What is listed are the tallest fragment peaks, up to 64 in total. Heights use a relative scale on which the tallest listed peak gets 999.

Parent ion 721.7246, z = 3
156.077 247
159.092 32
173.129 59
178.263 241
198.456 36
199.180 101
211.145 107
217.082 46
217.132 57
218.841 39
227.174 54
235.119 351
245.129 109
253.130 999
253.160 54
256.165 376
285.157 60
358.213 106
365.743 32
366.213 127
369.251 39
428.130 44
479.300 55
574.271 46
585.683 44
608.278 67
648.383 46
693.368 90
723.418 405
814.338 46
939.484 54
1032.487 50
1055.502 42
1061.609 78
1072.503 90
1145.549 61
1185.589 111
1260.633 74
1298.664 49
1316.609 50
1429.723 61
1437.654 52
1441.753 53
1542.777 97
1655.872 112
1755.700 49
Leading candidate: AALLNAVLHSAYSEPFLLPH
Match confidence: 99%
Calculated monoisotopic mass: 2162.1524 Da
Mass error: -0.2 ppm
Matched intensity: 65%
Cleavages seen: 9 of 19
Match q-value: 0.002
Protein match: Nucleolar protein 11 (Nol11, Q8BJW5)
Neutral mass: 2162.152 Da
Peptide ends: one end was not made by the enzyme
Annotation: 156.077 y1, 199.180 internal LL-CO, 211.145 internal LP, 217.082 internal SE, 217.132 internal PF-CO, 227.174 internal LL, 235.119 y2-H2O, 245.129 internal PF, 253.130 y2, 256.165 b3, 285.157 internal NAV, 358.213 internal PFL, 366.213 y3, 369.251 b4, 479.300 y4, 723.418 y6, 1061.609 b11, 1260.633 y11

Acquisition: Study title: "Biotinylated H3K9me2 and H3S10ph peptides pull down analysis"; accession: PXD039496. The sample is from Mus musculus. Sample conditions: strain: EGFP-SSC cell line; material: spermatogonial stem cell lysate; treatment: H3K9me2 peptide bait; time: 48 h differentiation co-culture; extract: biotin-streptavidin peptide pull-down, on-bead digest. Digestion protease: trypsin. The measurements were made on Orbitrap Fusion Lumos. Fragment peaks have been charge-reduced to 1+ wherever their charge could be determined.